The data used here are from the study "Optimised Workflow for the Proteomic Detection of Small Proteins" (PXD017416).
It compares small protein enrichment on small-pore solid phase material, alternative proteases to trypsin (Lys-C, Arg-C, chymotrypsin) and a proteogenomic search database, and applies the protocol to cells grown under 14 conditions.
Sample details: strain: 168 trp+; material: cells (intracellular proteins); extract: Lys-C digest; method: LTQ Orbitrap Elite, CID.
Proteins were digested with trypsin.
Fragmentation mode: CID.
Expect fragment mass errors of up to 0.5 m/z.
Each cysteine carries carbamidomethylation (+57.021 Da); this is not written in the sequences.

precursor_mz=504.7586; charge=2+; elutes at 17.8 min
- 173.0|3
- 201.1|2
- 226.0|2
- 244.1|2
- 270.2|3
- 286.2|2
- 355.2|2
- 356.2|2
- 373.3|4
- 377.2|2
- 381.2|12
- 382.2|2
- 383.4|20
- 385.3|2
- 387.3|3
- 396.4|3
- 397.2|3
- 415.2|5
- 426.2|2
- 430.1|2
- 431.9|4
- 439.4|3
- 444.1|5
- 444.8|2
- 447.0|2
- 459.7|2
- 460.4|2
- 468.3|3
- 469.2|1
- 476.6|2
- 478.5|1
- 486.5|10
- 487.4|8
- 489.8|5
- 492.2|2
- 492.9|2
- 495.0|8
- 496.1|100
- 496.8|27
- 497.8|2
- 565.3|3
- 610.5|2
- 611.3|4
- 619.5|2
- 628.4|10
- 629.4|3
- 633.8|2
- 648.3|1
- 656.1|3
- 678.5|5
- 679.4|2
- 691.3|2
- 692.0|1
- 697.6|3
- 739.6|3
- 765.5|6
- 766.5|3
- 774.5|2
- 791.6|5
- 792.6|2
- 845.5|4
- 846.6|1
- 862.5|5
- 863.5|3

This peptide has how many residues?
Length: 8 residues.

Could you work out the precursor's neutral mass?
The neutral mass is 1007.503 Da, from (m/z − 1.00728) × 2.

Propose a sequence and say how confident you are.
QDIRDYAK [98%]

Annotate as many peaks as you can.
381.2 [y3] | 382.2 [y3 isotope] | 383.4 [y6²⁺] | 496.1 [parent-H2O²⁺] | 611.3 [b5-NH3] | 628.4 [b5] | 629.4 [b5 isotope] | 765.5 [y6] | 766.5 [y6 isotope] | 774.5 [b6-NH3] | 845.5 [b7-NH3] | 846.6 [b7-NH3 isotope]